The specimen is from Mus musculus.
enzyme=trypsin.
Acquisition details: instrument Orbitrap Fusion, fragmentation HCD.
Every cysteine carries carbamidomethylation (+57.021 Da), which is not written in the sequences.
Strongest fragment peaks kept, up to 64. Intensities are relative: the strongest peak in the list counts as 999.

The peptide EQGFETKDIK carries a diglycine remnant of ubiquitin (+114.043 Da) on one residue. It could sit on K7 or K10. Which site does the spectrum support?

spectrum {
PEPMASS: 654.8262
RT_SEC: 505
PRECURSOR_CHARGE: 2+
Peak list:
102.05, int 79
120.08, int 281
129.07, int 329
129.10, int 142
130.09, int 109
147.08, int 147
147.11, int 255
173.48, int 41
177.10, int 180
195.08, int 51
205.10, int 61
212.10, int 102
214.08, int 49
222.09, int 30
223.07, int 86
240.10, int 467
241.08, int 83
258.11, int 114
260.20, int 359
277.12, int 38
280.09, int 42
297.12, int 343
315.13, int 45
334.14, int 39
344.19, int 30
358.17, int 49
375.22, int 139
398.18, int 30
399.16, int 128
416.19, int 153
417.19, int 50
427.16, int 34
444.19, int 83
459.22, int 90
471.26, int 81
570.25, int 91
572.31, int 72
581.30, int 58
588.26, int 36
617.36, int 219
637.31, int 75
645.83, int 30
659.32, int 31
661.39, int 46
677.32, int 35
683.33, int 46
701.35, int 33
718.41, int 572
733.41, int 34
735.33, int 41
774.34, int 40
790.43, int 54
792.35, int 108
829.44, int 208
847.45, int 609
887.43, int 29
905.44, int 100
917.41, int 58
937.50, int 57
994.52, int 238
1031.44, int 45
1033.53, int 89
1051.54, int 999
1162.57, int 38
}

Site assignment: K7 (EQGFETK[GG]DIK). The signal assigned to y1+ at 147.11, y2+ at 260.20 and y3+ at 375.22 is compatible with K7 and not with K10.

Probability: 0.99
Assigned peaks:
  1051.54 y8+
  847.45 y6+
  718.41 y5+
  240.10 b2-H2O+
  260.20 y2+
  297.12 b3-H2O+
  120.08 F immonium
  147.11 y1+
  994.52 y7+
  617.36 y4+
  829.44 y6-H2O+
  177.10 GF-CO internal
  129.10 y1-H2O+
  375.22 y3+
  258.11 b2+
  130.09 y1-NH3+
  459.22 TK[GG]D internal
  1033.53 y8-H2O+
  241.08 b2-NH3+
  444.19 b4-H2O+
  471.26 K[GG]DI internal
  102.05 a1+
  572.31 TK[GG]DI internal
  205.10 GF internal
  917.41 b7-NH3+
  581.30 y9-H2O++
  315.13 b3+
  1031.44 b8-H2O+
  334.14 GFE internal
  1162.57 y9-NH3+
  277.12 FE internal
  588.26 ETK[GG]D internal
  344.19 TK[GG] internal
  645.83 parent-H2O++